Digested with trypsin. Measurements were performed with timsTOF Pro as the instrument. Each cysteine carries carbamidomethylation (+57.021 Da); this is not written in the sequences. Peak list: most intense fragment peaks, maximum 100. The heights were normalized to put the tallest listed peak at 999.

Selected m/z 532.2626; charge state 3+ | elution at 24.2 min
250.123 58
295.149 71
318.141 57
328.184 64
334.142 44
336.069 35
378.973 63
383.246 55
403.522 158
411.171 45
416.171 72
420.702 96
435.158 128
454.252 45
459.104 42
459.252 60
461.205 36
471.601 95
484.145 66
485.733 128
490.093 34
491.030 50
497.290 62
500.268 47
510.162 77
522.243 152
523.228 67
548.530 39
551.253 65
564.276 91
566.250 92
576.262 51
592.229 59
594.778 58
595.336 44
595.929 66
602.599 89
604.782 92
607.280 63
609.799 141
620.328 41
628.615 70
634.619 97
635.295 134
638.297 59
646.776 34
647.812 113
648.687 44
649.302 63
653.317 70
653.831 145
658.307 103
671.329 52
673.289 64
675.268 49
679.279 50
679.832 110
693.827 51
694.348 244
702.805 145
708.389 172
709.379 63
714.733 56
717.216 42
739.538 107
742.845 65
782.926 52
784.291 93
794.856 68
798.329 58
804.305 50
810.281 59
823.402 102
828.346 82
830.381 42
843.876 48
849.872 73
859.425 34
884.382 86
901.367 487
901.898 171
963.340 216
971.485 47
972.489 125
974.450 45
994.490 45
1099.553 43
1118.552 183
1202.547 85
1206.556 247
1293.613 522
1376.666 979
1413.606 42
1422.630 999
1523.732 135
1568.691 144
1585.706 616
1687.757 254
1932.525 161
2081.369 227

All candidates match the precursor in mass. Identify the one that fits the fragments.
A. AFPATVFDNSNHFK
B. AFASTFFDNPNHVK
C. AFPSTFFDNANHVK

Option B. The number of matched b and y ions is 3 for A, 9 for B and 4 for C.

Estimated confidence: 99%
Assigned peaks:
383.246 y3 +HVK
497.290 y4 +N
708.389 y6 +NP
823.402 y7 +D
485.733 y8++ +F
609.799 y10++ +TF
653.317 y11++ +S
1376.666 y12 +A
1523.732 y13 +F
1099.553 y9-H2O
679.832 y12-H2O++
607.280 b6-H2O